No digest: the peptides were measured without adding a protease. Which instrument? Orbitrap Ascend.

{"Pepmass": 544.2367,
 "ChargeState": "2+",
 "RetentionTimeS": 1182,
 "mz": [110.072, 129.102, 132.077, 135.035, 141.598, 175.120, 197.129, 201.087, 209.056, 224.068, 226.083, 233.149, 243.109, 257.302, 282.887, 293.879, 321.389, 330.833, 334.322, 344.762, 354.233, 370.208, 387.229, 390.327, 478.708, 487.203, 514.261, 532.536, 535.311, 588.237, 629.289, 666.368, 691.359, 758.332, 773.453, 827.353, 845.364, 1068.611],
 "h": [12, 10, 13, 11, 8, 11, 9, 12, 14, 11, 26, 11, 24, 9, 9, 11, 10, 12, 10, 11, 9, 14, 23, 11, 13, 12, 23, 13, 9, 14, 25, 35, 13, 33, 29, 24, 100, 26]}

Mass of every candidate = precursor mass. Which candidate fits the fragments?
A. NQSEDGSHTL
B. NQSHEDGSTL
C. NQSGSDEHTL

Choice A, NQSEDGSHTL.

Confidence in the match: near certain
Marked peaks:
mz,ion
110.072,imm. H
226.083,b2-NH3
233.149,y2
243.109,b2
370.208,y3
514.261,y5
629.289,y6
758.332,y7
827.353,y8-H2O
845.364,y8